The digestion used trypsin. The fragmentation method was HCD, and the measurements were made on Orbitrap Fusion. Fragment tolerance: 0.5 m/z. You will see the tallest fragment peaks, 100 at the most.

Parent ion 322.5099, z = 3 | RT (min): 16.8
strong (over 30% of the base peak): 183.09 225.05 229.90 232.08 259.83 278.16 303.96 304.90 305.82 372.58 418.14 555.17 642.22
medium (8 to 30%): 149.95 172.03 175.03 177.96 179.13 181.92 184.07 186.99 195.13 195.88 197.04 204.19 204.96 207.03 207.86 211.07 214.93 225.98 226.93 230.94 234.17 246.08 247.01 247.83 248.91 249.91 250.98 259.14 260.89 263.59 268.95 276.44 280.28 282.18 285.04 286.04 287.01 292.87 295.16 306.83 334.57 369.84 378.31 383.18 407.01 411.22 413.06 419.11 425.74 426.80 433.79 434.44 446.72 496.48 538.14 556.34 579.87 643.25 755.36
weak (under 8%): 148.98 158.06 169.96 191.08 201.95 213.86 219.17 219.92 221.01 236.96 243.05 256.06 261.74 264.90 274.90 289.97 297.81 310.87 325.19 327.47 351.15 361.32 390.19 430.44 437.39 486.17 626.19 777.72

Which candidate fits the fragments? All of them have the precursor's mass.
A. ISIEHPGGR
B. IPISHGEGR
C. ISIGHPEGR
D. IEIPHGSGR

B

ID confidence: 99%
Peak labels: y1-NH3 = 158.06, y1 = 175.03, a2 = 183.09, b2 = 211.07, y2 = 232.08, y5++ = 278.16, y7++ = 378.31, b4 = 411.22, y4 = 418.14, y4 M+1 = 419.11, y8++ = 426.80, y5 = 555.17, y5 M+1 = 556.34, y6 = 642.22, y6 M+1 = 643.25, y7 = 755.36